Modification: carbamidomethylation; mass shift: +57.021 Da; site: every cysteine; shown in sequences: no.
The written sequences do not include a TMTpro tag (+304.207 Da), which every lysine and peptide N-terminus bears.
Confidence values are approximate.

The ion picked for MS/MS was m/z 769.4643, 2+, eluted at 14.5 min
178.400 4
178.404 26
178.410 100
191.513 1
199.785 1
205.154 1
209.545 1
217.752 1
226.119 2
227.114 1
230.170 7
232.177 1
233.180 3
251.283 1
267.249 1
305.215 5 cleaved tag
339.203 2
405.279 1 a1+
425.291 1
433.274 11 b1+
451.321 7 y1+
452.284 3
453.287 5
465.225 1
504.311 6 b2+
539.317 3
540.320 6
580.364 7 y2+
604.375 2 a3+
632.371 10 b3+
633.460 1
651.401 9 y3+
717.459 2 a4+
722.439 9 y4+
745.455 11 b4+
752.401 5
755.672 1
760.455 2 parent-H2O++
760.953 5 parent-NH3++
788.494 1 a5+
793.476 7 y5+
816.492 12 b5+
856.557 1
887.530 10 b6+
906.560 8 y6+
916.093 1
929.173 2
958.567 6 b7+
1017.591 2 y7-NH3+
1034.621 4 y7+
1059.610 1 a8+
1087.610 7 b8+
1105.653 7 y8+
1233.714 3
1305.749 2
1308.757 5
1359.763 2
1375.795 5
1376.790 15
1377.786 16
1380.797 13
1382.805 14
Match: QAQLAAAEK (near certain, 99%)
Molecular formula: C55[13C]14H118N14[15N]4O20
Mass error: +1.3 ppm
Bonds covered: 8 of 8
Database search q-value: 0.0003
Cleavage: one end was not made by the enzyme
Residues whose order the peaks leave open: none

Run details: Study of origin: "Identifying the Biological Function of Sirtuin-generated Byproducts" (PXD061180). Organism(s): Homo sapiens. Sample conditions: strain: HCT116; material: cell lysate; extract: soluble fraction after 48-58 °C heat gradient; multiplexed treatments: water control, O-acetyl-ADP-ribose, ADP-ribose, nicotinamide, NAD, AMP (1 mM each). enzyme=trypsin. Data were collected with HCD fragmentation on Orbitrap Fusion Lumos.